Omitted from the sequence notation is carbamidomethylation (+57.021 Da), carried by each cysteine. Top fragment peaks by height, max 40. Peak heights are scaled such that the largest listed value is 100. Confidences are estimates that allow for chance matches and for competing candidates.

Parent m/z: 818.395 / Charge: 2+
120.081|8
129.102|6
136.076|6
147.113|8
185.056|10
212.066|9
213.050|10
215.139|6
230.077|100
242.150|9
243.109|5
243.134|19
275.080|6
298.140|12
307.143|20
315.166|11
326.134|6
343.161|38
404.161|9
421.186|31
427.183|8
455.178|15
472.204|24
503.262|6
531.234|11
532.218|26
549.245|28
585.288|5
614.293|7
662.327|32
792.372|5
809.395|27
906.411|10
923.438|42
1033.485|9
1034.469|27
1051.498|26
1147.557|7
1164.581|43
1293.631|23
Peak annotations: 120.08 = imm(F) | 129.10 = y(1)-H2O | 147.11 = y(1) | 212.07 = b(2)-H2O | 213.05 = b(2)-NH3 | 215.14 = int(LE-CO) | 230.08 = b(2) | 242.15 = int(LQ) | 243.11 = int(QN) | 243.13 = int(LE) | 275.08 = int(NC) | 307.14 = y(2) | 315.17 = a(3) | 326.13 = b(3)-NH3 | 343.16 = b(3) | 404.16 = y(3)-NH3 | 421.19 = y(3) | 455.18 = b(4)-NH3 | 472.20 = b(4) | 503.26 = int(LQNF) | 531.23 = y(4)-H2O | 532.22 = y(4)-NH3 | 549.25 = y(4) | 585.29 = b(5) | 662.33 = y(5) | 792.37 = y(6)-NH3 | 809.40 = y(6) | 906.41 = y(7)-NH3 | 923.44 = y(7) | 1034.47 = y(8)-NH3 | 1051.50 = y(8) | 1147.56 = y(9)-NH3 | 1164.58 = y(9) | 1293.63 = y(10)
Call: DNLELQNFLQNCK
Probability: 99%
Close rivals: none in contention
Elemental formula: C69H110N20O24S
Monoisotopic mass: 1634.7723 Da
Explained intensity: 93%
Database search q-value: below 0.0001
Source protein: Spectrin beta chain, erythrocytic (Sptb, P15508)
Protein positions: 1264-1276
Measured neutral mass: 1634.775 Da
Order taken from the database: D1-N2

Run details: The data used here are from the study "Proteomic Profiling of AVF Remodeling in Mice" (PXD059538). Taxonomy: Mus musculus. The enzyme used for digestion was trypsin. Instrument for these spectra: Q Exactive HF.